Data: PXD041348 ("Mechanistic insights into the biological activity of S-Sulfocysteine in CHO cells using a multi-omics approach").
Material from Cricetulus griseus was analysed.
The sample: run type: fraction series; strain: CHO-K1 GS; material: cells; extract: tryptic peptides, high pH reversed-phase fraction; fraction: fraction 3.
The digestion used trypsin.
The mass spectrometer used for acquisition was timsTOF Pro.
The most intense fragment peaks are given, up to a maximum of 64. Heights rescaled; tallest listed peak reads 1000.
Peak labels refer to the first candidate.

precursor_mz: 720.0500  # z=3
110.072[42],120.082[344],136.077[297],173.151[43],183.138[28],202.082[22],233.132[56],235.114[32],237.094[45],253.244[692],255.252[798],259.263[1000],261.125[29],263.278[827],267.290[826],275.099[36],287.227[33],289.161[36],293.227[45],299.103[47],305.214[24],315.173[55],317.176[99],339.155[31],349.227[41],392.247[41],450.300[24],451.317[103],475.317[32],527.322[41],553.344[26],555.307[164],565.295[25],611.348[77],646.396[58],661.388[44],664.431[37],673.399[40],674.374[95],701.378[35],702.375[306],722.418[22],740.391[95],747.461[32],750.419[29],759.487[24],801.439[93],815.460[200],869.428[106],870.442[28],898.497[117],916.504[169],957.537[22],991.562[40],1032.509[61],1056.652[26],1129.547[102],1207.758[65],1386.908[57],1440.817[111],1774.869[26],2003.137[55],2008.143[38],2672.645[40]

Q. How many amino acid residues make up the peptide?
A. 12 residues long.

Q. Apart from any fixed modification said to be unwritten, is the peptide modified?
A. Yes. Modification entry: a TMTpro tag on the N-terminus, carbamidomethylation on C11 and a TMTpro tag on K12.

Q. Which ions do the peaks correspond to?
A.
- imm F, 120.082
- imm Y, 136.077
- tag ion, 305.214
- b1, 392.247
- y1, 451.317
- b2, 555.307
- y2, 611.348
- a3, 674.374
- b3, 702.375
- y3, 740.391
- b4, 815.460
- y4, 869.428
- b5-H2O, 898.497
- b5, 916.504
- y6, 1129.547

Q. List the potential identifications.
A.
1. (tmtpro)-SYFLTIPYEEC(cam)K(tmtpro) (99%)

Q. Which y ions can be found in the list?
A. y1, y2, y3, y4 and y6.